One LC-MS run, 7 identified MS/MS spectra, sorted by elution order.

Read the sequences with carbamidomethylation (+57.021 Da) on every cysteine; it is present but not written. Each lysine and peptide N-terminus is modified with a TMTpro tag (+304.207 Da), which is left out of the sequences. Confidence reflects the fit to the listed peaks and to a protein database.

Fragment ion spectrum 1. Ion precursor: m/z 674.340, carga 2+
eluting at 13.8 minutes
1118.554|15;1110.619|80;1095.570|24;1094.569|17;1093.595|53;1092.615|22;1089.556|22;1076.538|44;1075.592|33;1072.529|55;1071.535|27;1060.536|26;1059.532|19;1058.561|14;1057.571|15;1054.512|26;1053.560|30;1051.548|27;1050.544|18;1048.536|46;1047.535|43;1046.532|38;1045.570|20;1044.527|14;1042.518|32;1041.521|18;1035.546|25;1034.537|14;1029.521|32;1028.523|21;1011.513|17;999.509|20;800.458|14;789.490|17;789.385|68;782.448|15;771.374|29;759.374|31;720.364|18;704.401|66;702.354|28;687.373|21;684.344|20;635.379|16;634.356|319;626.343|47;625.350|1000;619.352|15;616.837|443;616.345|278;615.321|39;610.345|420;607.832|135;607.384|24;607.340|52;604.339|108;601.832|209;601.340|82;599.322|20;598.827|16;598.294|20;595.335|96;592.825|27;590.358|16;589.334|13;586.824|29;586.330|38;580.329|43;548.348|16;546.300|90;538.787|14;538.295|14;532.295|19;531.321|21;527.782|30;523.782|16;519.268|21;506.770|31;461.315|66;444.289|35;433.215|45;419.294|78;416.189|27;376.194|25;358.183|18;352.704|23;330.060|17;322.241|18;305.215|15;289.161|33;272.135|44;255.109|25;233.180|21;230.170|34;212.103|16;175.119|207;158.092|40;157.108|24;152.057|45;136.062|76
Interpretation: RSSS(+79.97)LGSNR [very strong, 99%]
Ion assignments: y1 = 175.119 | y2 = 289.161 | y3 = 376.194 | y4 = 433.215 | y5 = 546.300 | b1 = 461.315 | b2 = 548.348 | b3 = 635.379 | y1-H2O = 157.108 | y1-NH3 = 158.092 | y2-NH3 = 272.135 | y3-H2O = 358.183 | y4-NH3 = 416.189 | y6-H3PO4 = 615.321 | y7-H3PO4 = 702.354 | y8-H3PO4 = 789.385 | b2-NH3 = 531.321 | b4-H3PO4 = 704.401 | b4-H3PO4++ = 352.704 | b8-H3PO4 = 1075.592 | b8-H3PO4++ = 538.295 | a3 = 607.384 | precursor-H3PO4++ = 625.350 | tag ion = 305.215

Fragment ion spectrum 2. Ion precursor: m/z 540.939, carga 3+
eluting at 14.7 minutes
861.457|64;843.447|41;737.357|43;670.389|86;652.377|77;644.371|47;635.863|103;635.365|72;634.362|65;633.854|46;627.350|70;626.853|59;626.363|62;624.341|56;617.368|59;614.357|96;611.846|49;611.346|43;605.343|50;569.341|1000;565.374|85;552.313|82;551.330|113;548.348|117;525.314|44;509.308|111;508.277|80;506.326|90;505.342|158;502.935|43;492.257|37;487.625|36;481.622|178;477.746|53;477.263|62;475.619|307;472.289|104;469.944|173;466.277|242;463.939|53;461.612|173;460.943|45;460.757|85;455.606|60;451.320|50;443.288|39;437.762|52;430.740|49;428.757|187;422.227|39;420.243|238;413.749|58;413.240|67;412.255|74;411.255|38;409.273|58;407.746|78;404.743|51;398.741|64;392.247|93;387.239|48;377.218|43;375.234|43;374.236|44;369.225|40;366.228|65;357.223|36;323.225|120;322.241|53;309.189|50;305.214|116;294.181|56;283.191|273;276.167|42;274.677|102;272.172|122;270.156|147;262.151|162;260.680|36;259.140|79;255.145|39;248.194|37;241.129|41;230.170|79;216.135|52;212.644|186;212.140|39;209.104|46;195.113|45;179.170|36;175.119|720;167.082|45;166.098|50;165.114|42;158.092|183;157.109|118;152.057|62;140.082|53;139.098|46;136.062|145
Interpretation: SRS(+79.97)RT(+79.97)PPVTR [very strong, 99%]
Ion assignments: y1 = 175.119 | y2 = 276.167 | y3 = 375.234 | y4 = 472.289 | y5 = 569.341 | b1 = 392.247 | b2 = 548.348 | b2++ = 274.677 | y1-H2O = 157.109 | y1-NH3 = 158.092 | y2-NH3 = 259.140 | y3-H2O = 357.223 | y5-H2O = 551.330 | y5-NH3 = 552.313 | y6-H3PO4 = 652.377 | y7-H3PO4++ = 404.743 | b3-H3PO4 = 617.368 | b3-H3PO4++ = 309.189 | b4-H3PO4++ = 387.239 | b5-H3PO4++ = 477.746 | precursor-H3PO4+++ = 508.277 | PPV internal = 294.181 | tag ion = 305.214

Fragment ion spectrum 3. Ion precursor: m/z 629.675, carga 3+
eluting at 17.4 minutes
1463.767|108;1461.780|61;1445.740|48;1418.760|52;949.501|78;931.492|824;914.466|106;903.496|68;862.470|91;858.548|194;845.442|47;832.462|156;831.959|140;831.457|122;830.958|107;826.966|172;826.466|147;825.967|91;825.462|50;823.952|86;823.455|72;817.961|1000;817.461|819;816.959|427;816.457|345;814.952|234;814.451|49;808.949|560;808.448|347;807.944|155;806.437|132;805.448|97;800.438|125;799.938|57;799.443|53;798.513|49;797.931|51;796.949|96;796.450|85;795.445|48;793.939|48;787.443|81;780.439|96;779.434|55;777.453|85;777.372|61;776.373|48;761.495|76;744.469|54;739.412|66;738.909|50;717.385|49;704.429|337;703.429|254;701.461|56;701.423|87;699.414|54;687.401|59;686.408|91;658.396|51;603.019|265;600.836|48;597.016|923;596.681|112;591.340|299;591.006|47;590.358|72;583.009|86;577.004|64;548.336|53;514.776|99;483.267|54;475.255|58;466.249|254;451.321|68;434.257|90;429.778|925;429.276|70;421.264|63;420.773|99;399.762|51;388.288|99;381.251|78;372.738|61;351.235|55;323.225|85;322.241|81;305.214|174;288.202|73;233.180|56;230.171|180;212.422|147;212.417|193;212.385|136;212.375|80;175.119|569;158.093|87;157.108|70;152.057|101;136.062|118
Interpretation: ERSGAGS(+79.97)PPGKR [very strong, 99%]
Ion assignments: y1 = 175.119 | y4 = 761.495 | y4++ = 381.251 | y5 = 858.548 | y5++ = 429.778 | b1 = 434.257 | b2 = 590.358 | b5 = 805.448 | b6 = 862.470 | y1-H2O = 157.108 | y1-NH3 = 158.093 | y4-NH3 = 744.469 | y4-NH3++ = 372.738 | y5-NH3++ = 421.264 | b4-NH3 = 717.385 | b5-H2O = 787.443 | b6-NH3 = 845.442 | b7-H3PO4 = 931.492 | b7-H3PO4++ = 466.249 | b8-H3PO4++ = 514.776 | a5 = 777.453 | precursor-H3PO4+++ = 597.016 | tag ion = 305.214

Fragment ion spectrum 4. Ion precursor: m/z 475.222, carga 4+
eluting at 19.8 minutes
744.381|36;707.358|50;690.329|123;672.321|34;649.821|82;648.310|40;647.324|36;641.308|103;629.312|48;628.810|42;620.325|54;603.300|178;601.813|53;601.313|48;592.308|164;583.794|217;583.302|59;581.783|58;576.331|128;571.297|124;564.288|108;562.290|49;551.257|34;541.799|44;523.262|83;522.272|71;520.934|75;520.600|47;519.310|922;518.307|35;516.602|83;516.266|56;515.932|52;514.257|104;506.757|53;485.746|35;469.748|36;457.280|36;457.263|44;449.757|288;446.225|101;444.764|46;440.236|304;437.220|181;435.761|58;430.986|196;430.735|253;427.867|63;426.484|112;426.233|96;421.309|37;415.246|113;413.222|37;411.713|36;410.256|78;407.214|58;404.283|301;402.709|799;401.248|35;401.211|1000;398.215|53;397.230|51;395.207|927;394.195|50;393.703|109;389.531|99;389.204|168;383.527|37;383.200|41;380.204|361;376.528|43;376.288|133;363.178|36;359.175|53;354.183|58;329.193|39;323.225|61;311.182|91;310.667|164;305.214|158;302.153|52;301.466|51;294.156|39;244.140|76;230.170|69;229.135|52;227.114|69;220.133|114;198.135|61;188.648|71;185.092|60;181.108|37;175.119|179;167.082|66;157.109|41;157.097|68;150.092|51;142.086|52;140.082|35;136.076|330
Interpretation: VDGPRS(+79.97)PSYGRS(+79.97)R [very strong, 99%]
Ion assignments: y1 = 175.119 | y7+++ = 301.466 | b1 = 404.283 | b2 = 519.310 | b3 = 576.331 | b5++ = 415.246 | b9++ = 672.321 | y1-H2O = 157.109 | y2-H3PO4 = 244.140 | y4-H3PO4 = 457.263 | y4-H3PO4++ = 229.135 | y5-H3PO4 = 620.325 | y5-H3PO4++ = 310.667 | y6-H3PO4 = 707.358 | y6-H3PO4++ = 354.183 | y7-H3PO4++ = 402.709 | b6-H3PO4++ = 449.757 | b8-H3PO4++ = 541.799 | b8-H2O++ = 581.783 | a1 = 376.288 | GPR internal = 311.182 | immonium Y = 136.076 | tag ion = 305.214

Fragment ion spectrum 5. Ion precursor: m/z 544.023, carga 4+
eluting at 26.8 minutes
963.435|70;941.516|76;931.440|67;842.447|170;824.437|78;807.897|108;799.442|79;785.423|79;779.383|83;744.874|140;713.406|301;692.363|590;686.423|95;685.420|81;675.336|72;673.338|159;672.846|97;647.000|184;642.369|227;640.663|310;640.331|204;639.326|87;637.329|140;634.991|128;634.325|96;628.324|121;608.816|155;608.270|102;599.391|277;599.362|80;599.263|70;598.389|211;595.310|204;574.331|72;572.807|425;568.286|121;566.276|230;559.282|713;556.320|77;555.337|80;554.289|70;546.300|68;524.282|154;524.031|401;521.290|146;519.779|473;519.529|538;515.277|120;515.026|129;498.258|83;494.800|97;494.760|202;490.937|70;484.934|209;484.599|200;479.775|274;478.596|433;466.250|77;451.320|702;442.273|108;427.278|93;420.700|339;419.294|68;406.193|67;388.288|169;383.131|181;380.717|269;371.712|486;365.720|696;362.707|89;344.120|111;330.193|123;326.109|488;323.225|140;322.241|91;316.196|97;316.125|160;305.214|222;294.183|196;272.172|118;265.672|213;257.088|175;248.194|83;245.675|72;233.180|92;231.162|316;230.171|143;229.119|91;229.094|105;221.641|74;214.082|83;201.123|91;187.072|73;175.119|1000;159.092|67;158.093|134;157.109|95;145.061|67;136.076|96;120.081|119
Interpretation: RGS(+79.97)GSAEGEVEASQLRR [strong, 95%]
Ion assignments: y1 = 175.119 | y6++ = 365.720 | y8++ = 479.775 | y10++ = 572.807 | y11++ = 637.329 | y12++ = 672.846 | y14++ = 744.874 | b1++ = 231.162 | b9++ = 608.270 | y1-H2O = 157.109 | y1-NH3 = 158.093 | y3-NH3 = 427.278 | y4-NH3 = 555.337 | y5-NH3 = 642.369 | y6-NH3 = 713.406 | y7-NH3 = 842.447 | y8-NH3 = 941.516 | y11-H2O++ = 628.324 | y15-H3PO4++ = 779.383 | y16-H3PO4++ = 807.897 | b3-H3PO4++ = 294.183 | b5-H2O++ = 406.193 | b7-H3PO4++ = 466.250 | b8-H3PO4++ = 494.760 | b9-H3PO4++ = 559.282 | b9-H2O++ = 599.263 | b10-H3PO4++ = 608.816 | b11-H3PO4++ = 673.338 | precursor-H3PO4++++ = 519.529 | tag ion = 305.214 | precursor-H3PO4++++ M+1 = 519.779

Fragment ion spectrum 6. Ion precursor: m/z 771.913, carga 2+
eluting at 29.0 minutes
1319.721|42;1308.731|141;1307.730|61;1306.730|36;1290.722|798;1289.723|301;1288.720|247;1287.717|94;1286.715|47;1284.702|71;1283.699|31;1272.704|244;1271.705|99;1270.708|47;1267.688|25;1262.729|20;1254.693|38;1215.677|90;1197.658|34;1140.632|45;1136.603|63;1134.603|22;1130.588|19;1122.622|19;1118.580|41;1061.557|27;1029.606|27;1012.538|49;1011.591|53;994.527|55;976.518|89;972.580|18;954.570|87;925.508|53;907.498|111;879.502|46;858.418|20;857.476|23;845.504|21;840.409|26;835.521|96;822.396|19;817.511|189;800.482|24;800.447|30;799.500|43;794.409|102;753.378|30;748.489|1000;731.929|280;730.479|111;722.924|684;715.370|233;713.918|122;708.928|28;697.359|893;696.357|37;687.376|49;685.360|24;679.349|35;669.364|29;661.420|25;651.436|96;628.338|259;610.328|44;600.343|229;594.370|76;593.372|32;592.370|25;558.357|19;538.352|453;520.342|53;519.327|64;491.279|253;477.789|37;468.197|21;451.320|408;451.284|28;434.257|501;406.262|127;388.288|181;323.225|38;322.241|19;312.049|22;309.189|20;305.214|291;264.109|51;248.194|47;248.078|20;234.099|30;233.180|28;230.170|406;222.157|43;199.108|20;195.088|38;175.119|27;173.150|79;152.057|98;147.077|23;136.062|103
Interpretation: EGHS(+79.97)PLSK [very strong, 99%]
Ion assignments: y1 = 451.320 | y2 = 538.352 | y3 = 651.436 | y4 = 748.489 | b1 = 434.257 | b2 = 491.279 | b3 = 628.338 | y2-H2O = 520.342 | y4-H2O = 730.479 | y5-H3PO4 = 817.511 | y6-H3PO4 = 954.570 | y6-H3PO4++ = 477.789 | y7-H3PO4 = 1011.591 | b3-H2O = 610.328 | b4-H3PO4 = 697.359 | b5-H3PO4 = 794.409 | b6-H3PO4 = 907.498 | b7-H3PO4 = 994.527 | a1 = 406.262 | a3 = 600.343 | precursor-H3PO4++ = 722.924 | GH internal = 195.088 | tag ion = 305.214

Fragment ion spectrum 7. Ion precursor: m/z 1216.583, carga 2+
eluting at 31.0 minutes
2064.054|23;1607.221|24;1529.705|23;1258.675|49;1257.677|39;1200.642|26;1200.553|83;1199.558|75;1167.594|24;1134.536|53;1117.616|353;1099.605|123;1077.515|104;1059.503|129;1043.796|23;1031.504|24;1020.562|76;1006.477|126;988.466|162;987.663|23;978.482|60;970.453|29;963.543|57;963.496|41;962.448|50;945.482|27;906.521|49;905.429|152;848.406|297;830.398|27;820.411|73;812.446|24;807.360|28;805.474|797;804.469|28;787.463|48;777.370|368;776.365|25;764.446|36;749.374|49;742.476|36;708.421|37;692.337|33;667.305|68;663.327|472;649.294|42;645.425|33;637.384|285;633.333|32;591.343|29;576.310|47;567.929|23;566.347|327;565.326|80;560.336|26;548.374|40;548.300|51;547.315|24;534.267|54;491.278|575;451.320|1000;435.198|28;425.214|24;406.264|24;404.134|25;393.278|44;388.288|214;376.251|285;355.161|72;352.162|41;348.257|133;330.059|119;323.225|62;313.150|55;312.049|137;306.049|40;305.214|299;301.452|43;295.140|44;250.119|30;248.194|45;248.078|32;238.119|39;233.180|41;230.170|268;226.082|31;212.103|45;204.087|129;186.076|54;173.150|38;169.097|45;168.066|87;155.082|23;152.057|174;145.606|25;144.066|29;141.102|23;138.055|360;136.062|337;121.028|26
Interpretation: ADGDNAGTAGT(+79.97)PGGTPAADK [very strong, 99%]
Ion assignments: y1 = 451.320 | y2 = 566.347 | y3 = 637.384 | y4 = 708.421 | y5 = 805.474 | y6 = 906.521 | y7 = 963.543 | y8 = 1020.562 | y9 = 1117.616 | b1 = 376.251 | b2 = 491.278 | b3 = 548.300 | b4 = 663.327 | b5 = 777.370 | b6 = 848.406 | b7 = 905.429 | b8 = 1006.477 | b9 = 1077.515 | b10 = 1134.536 | y5-H2O = 787.463 | y9-H2O = 1099.605 | y11-H3PO4 = 1257.677 | y18-H2O++ = 962.448 | b6-H2O = 830.398 | b8-H2O = 988.466 | b9-H2O = 1059.503 | b15-H3PO4 = 1529.705 | a1 = 348.257 | a5 = 749.374 | a6 = 820.411 | a8 = 978.482 | precursor-H3PO4++ = 1167.594 | PA-CO internal = 141.102 | PG internal = 155.082 | PA internal = 169.097 | PGG internal = 212.103 | PGGT internal = 313.150 | PAAD internal = 355.161 | tag ion = 305.214 | y11-H3PO4 M+1 = 1258.675

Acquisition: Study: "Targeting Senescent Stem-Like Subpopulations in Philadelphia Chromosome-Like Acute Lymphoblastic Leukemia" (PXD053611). Organism: Mus musculus. The study looks for mechanisms of therapeutic escape in CRLF2-rearranged Ph-like acute lymphoblastic leukemia patient-derived xenografts treated in vivo with the JAK inhibitor ruxolitinib. Leukemia cells harvested at five treatment timepoints from two xenograft models were combined in one TMT16 phosphoproteomics pool. The pool was fractionated, and each run is one fraction. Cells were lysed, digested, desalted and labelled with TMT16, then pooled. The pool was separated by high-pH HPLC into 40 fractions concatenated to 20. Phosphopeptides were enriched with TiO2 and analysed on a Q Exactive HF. Sample conditions: run type: fraction series; material: leukemia cells from xenograft; health: CRLF2-rearranged Ph-like B-cell acute lymphoblastic leukemia; treatment: ruxolitinib in vivo; extract: TiO2 phosphopeptide enrichment; mixed channels: ruxolitinib 0, 3, 7, 28, 56 days in two xenograft models; fraction: 14. Protease: trypsin. Recorded with HCD fragmentation (instrument: Q Exactive HF).